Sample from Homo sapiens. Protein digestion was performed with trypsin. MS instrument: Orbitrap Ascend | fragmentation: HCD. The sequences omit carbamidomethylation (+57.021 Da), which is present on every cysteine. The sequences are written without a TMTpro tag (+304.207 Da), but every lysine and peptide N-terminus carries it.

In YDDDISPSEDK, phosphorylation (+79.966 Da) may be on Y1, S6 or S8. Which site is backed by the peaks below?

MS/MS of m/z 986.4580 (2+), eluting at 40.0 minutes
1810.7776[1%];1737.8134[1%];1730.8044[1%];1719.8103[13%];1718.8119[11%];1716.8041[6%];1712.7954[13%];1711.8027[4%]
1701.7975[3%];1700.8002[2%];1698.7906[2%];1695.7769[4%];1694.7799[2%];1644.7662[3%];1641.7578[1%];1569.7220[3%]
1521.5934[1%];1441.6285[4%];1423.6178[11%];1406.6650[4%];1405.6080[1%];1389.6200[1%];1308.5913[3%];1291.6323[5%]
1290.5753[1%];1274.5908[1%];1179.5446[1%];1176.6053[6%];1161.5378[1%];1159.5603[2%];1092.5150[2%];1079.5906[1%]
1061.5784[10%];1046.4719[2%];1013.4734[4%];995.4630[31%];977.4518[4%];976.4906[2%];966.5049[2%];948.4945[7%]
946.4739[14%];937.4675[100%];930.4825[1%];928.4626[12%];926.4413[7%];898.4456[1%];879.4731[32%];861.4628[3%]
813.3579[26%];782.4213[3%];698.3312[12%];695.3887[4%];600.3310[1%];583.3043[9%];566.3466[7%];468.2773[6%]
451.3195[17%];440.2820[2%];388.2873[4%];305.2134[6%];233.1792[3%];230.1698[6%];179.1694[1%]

A modification at S6 accounts for y4 at 782.4213 and y5 at 879.4731, whereas one at S8 does not. Checked against b2 at 583.3043, b3 at 698.3312 and b4 at 813.3579: S6 fits, no fit for Y1. Answer: S6 (YDDDIS[+79.9663]PSEDK).

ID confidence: firm
Peak labels: whole tag at 305.2134, a1 at 440.2820, y1 at 451.3195, b1 at 468.2773, y2 at 566.3466, b2 at 583.3043, y3 at 695.3887, b3 at 698.3312, y4 at 782.4213, b4 at 813.3579, y5-H2O at 861.4628, y5 at 879.4731, a5 at 898.4456, b5 at 926.4413, precursor-H3PO4++ at 937.4675, y6-H3PO4 at 948.4945, precursor-H2O++ at 977.4518, b6-H3PO4 at 995.4630, y6 at 1046.4719, y7-H3PO4 at 1061.5784, b7-H3PO4 at 1092.5150, y7 at 1159.5603, y8-H3PO4 at 1176.6053, b8-H3PO4 at 1179.5446, y8 at 1274.5908, y9-H3PO4 at 1291.6323, b9-H3PO4 at 1308.5913, y9 at 1389.6200, y10-H3PO4 at 1406.6650, b10-H3PO4 at 1423.6178, b10 at 1521.5934